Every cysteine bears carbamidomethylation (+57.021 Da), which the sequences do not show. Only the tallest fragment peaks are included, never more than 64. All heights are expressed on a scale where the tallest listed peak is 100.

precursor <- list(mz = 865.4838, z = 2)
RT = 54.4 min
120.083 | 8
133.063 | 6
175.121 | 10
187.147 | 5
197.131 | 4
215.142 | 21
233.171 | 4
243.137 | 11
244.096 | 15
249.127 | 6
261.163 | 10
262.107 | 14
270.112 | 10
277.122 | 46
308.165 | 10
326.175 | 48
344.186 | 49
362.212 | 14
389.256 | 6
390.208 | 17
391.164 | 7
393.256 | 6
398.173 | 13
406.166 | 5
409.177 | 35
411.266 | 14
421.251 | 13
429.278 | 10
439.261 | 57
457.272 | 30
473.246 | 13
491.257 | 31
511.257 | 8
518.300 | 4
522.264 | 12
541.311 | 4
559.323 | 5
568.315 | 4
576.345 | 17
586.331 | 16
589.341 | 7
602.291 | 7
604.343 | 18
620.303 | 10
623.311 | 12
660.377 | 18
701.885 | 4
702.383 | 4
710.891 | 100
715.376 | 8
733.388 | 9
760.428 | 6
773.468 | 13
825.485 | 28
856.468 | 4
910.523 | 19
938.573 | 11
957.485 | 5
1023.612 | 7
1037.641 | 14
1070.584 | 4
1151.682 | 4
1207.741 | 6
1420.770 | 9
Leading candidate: (-17.03)-QVVPGDQLHLAAEITR
Confidence: 90%
Competing matches: nothing close
Explained intensity: 41%; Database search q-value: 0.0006; Protein match: 3-hydroxyacyl-[acyl-carrier-protein] dehydratase FabZ (fabZ, A0A1D2K5T4); Position in protein: 95-110; Protein's organism: Brochothrix thermosphacta; Neutral mass: 1728.953 Da; Order not fixed by the main ion series: Q1-V2, P4-D6, I14-T15
Peak annotations: 710.891 (y13^2+); 344.186 (internal EIT); 326.175 (internal EIT-H2O); 910.523 (y8); 660.377 (y6); 576.345 (y10^2+); 390.208 (b4-NH3); 398.173 (internal PGDQ); 773.468 (y7); 175.121 (y1); 270.112 (internal PGD); 1420.770 (y13); 511.257 (internal PGDQL); 589.341 (y5); 1023.612 (y9); 389.256 (y3); 760.428 (y14^2+); 957.485 (b9); 702.383 (y13-NH3^2+); 518.300 (y4); 856.468 (p-H2O^2+); 1151.682 (y10); 701.885 (y13-H2O^2+); 1070.584 (b10)

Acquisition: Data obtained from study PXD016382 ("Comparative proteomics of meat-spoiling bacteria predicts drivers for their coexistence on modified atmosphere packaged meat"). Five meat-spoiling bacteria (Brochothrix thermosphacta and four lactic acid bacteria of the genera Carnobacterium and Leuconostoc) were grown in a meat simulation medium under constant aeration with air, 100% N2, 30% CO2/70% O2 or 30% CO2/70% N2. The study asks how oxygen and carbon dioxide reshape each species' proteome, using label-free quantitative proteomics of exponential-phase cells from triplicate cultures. Experimental condition: material: bacterial cells; medium: meat simulation medium; time: exponential growth phase. Digestion protease: trypsin. MS2 spectra: HCD, acquired on Q Exactive HF-X.